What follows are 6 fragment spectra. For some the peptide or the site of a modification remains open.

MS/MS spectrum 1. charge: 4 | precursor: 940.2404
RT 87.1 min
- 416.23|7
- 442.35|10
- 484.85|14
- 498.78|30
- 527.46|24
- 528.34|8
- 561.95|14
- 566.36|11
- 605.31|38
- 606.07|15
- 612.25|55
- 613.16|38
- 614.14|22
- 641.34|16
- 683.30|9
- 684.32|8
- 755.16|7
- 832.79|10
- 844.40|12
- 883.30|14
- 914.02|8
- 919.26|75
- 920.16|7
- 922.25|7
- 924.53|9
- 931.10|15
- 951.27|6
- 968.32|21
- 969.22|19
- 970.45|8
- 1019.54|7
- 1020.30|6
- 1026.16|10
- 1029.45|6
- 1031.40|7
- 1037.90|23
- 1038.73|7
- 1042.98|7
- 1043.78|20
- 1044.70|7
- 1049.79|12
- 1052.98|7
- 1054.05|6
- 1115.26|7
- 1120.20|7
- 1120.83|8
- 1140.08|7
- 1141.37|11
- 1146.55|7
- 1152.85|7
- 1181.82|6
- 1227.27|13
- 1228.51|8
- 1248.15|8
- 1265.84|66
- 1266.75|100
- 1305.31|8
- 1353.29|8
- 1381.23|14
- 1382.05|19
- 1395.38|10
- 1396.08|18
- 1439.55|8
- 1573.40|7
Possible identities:
1. [TMT6plex]-VQAINQLGSSPDPQPVTLYSGEDYPSTAPVIQR isolated at M+1 (90%)
Matched peaks:
| m/z | ion |
|---|---|
| 416.23 | y3 |
| 484.85 | y9 2+ |
| 498.78 | b7 2+ |
| 566.36 | y10 2+ |
| 612.25 | y5 |
| 641.34 | b4 |
| 683.30 | y6 |
| 755.16 | b5 |
| 832.79 | b14 2+ or y15-H2O 2+ |
| 883.30 | b6 |
| 931.10 | b16 2+ |
| 951.27 | y9-NH3 |
| 968.32 | y9 |
| 1037.90 | b18 2+ or y19-H2O 2+ |
| 1227.27 | b10 |
| 1265.84 | y23 2+ |
| 1381.23 | y26 2+ |
| 1395.38 | b24 2+ |
| 1439.55 | b12 |
| 1573.40 | b28 2+ |

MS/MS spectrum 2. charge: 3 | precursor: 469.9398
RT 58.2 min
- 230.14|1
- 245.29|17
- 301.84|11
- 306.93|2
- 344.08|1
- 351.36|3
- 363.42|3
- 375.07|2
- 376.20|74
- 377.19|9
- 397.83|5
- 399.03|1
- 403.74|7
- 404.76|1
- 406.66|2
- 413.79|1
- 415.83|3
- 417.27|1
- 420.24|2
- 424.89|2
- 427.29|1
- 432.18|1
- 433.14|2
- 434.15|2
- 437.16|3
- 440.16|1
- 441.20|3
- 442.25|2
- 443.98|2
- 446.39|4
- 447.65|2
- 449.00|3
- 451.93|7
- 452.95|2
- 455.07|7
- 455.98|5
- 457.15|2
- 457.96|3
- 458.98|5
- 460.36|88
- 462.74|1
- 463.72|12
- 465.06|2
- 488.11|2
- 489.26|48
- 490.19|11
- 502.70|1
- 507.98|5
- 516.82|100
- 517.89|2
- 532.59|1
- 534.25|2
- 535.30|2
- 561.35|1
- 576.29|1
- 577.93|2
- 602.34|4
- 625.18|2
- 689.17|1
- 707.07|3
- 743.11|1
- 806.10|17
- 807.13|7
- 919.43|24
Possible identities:
1. ASGQSFEVILK[TMT6plex] (99%)
Matched peaks:
| m/z | ion |
|---|---|
| 245.29 | y2 2+ |
| 301.84 | y3 2+ |
| 351.36 | y4 2+ |
| 376.20 | y1 |
| 377.19 | y1 isotope |
| 403.74 | b8 2+ |
| 415.83 | y5 2+ |
| 460.36 | b9 2+ |
| 463.72 | p-H2O 3+ |
| 489.26 | y2 |
| 490.19 | y2 isotope |
| 516.82 | b10 2+ |
| 602.34 | y3 |
| 707.07 | b7 |
| 806.10 | b8 |
| 807.13 | b8 isotope |
| 919.43 | b9 |

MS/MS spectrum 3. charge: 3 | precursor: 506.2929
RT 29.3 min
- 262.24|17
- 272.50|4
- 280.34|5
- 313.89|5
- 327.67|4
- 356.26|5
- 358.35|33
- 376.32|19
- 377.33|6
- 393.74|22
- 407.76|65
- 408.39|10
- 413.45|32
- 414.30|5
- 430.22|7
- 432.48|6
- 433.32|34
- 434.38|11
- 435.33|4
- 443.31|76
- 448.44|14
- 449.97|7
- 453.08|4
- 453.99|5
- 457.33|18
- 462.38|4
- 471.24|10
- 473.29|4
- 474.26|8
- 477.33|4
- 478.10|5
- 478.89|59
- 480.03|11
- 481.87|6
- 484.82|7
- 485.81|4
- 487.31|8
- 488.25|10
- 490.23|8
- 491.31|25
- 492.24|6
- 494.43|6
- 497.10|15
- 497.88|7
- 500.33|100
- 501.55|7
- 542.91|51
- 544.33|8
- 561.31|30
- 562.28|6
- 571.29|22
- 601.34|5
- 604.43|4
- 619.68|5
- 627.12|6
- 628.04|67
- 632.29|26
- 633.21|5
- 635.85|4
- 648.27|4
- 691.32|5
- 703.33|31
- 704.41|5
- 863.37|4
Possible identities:
1. [TMT6plex]-YAHNVAAQGK[TMT6plex] (99%)
Matched peaks:
| m/z | ion |
|---|---|
| 358.35 | b4 2+ or y1-H2O |
| 376.32 | y1 |
| 377.33 | y1 isotope |
| 407.76 | b5 2+ |
| 433.32 | y2 |
| 434.38 | y2 isotope |
| 443.31 | b6 2+ |
| 478.89 | b7 2+ |
| 500.33 | p-H2O 3+ |
| 542.91 | b8 2+ |
| 544.33 | y3-NH3 |
| 561.31 | y3 |
| 562.28 | y3 isotope |
| 571.29 | b9 2+ |
| 601.34 | b3 |
| 632.29 | y4 |
| 633.21 | y4 isotope |
| 703.33 | y5 |
| 704.41 | y5 isotope |

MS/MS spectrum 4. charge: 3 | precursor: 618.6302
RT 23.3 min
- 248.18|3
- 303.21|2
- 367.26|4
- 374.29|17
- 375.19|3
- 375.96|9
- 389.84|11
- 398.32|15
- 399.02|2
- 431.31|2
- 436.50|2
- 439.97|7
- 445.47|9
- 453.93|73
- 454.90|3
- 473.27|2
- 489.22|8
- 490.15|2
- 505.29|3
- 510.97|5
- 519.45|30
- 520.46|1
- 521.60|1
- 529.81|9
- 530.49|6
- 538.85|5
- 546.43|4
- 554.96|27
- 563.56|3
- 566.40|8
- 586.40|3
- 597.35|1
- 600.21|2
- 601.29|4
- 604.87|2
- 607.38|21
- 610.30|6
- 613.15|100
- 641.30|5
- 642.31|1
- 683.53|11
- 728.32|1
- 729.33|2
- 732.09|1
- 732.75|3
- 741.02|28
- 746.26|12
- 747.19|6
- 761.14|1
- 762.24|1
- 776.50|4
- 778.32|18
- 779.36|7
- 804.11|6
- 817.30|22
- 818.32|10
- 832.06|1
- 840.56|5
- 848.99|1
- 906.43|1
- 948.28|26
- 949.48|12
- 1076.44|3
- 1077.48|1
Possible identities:
1. [TMT6plex]-QSVN[Ammonia-loss]HQMAQEDAQR (65%)
2. [TMT6plex]-Q[Ammonia-loss]SVNHQMAQEDAQR (10%)
Matched peaks (best match):
| m/z | ion |
|---|---|
| 374.29 | y3 |
| 375.19 | y3 isotope |
| 389.84 | b5 2+ |
| 453.93 | b6 2+ |
| 489.22 | y4 |
| 490.15 | y4 isotope |
| 519.45 | b7 2+ |
| 529.81 | y9-H2O 2+ |
| 538.85 | y9 2+ |
| 554.96 | b8 2+ |
| 607.38 | y10 2+ |
| 641.30 | b4 |
| 642.31 | b4 isotope |
| 683.53 | b10 2+ |
| 729.33 | y6-NH3 |
| 741.02 | b11 2+ |
| 746.26 | y6 |
| 747.19 | y6 isotope |
| 776.50 | b12 2+ |
| 778.32 | b5 |
| 779.36 | b5 isotope |
| 817.30 | y7 |
| 818.32 | y7 isotope |
| 840.56 | b13 2+ |
| 948.28 | y8 |
| 949.48 | y8 isotope |
| 1076.44 | y9 |
| 1077.48 | y9 isotope |

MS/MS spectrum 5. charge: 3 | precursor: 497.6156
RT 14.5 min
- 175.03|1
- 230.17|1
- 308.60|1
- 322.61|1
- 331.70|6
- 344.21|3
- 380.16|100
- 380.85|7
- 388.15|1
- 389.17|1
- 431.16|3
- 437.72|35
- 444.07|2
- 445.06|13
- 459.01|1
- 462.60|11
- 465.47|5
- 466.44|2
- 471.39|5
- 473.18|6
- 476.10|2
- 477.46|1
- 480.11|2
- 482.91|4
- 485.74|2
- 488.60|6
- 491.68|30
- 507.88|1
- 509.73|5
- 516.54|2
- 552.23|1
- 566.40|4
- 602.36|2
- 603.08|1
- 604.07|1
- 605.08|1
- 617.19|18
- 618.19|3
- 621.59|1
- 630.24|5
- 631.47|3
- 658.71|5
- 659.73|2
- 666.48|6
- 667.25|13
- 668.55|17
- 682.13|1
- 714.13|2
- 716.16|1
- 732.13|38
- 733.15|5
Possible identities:
1. [TMT6plex]-GK[TMT6plex]N[Deamidated]DGTVQGR (98%)
Matched peaks:
| m/z | ion |
|---|---|
| 380.16 | b3 2+ |
| 437.72 | b4 2+ |
| 491.68 | p-H2O 3+ |
| 566.40 | b7 2+ |
| 617.19 | y6 |
| 618.19 | y6 isotope |
| 732.13 | y7 |
| 733.15 | y7 isotope |

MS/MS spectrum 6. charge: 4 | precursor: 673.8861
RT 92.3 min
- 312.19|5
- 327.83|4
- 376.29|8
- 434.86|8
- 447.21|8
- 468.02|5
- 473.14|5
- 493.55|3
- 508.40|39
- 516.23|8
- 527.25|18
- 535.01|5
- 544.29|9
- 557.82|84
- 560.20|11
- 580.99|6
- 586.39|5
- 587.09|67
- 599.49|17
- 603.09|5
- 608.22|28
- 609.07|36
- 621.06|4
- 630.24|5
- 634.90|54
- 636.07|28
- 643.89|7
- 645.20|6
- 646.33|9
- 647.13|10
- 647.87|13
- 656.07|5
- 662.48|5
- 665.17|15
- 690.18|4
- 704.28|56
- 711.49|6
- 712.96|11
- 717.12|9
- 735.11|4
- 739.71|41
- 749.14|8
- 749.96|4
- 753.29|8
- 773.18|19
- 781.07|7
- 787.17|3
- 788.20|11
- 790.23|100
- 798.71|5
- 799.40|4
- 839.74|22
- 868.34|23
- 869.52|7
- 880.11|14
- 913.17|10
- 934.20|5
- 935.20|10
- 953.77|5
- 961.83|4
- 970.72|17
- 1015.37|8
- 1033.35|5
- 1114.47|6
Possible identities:
1. [TMT6plex]-ITLPVDFVTADK[TMT6plex]FD[Dehydrated]ENAK[TMT6plex] (75%)
2. [TMT6plex]-ITLPVDFVTADK[TMT6plex]FDE[Dehydrated]NAK[TMT6plex] (15%)
Matched peaks (best match):
| m/z | ion |
|---|---|
| 376.29 | y1 |
| 447.21 | y2 |
| 508.40 | b7 2+ |
| 527.25 | y10 3+ |
| 544.29 | y3-NH3 |
| 560.20 | y11 3+ |
| 599.49 | b9-H2O 2+ |
| 608.22 | b9 2+ |
| 634.90 | b10-H2O 2+ |
| 643.89 | b10 2+ |
| 646.33 | y7 2+ |
| 704.28 | y8 2+ |
| 712.96 | y15 3+ |
| 739.71 | y9 2+ |
| 790.23 | y10 2+ |
| 839.74 | y11 2+ |
| 868.34 | b6 |
| 869.52 | b6 isotope |
| 880.11 | b12 2+ |
| 913.17 | y12 2+ |
| 953.77 | b13 2+ |
| 970.72 | y13 2+ |
| 1015.37 | b7 |

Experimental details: The sample was sourced from Mus musculus. The digestion used trypsin. Precursor fragmentation: CID. Fragment masses are of low resolution, good to about 0.5 m/z.